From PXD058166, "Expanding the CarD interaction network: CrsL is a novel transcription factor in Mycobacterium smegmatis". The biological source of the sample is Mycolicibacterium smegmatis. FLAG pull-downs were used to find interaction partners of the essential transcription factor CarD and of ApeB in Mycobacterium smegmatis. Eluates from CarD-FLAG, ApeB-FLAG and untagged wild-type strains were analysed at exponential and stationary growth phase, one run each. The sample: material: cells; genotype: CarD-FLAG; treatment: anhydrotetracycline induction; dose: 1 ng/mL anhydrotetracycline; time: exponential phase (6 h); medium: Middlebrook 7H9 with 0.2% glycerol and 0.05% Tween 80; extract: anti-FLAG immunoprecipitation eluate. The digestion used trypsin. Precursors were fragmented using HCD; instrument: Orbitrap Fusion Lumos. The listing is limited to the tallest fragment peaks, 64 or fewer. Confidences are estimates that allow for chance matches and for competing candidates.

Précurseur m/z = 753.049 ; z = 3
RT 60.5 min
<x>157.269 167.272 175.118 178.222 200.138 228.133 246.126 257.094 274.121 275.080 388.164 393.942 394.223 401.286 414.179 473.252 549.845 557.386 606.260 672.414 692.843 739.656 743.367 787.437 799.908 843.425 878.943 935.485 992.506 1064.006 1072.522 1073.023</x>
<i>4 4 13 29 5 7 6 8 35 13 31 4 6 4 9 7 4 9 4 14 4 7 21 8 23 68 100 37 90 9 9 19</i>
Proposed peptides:
- LC[Carbamidomethyl]NLASITSFTFDDDRLIR | high
PTMs: carbamidomethylation on C2
Formula: C98H157N27O32S
Calculated mass: 2256.1209 Da
Share of listed intensity explained: 87%
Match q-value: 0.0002
Source protein: Phosphoglycerate mutase (MSMEI_0944, I7G4H8)
Position in protein: 175-193
Protein's organism: Mycolicibacterium smegmatis
Observed mass: 2256.125 Da
Marked peaks:
| m/z | ion |
|---|---|
| 175.118 | y1 |
| 401.286 | y3 |
| 557.386 | y4 |
| 672.414 | y5 |
| 787.437 | y6 |
| 394.223 | y6²⁺ |
| 692.843 | y11²⁺ |
| 743.367 | y12²⁺ |
| 799.908 | y13²⁺ |
| 843.425 | y14²⁺ |
| 878.943 | y15²⁺ |
| 935.485 | y16²⁺ |
| 992.506 | y17²⁺ |
| 1072.522 | y18²⁺ |
| 274.121 | b2 |
| 388.164 | b3 |
| 1064.006 | y18-NH3²⁺ |
| 246.126 | a2 |
| 200.138 | internal NL-CO |
| 228.133 | internal NL |
| 275.080 | internal C[Carbamidomethyl]N |
| 1073.023 | y18²⁺ 13C |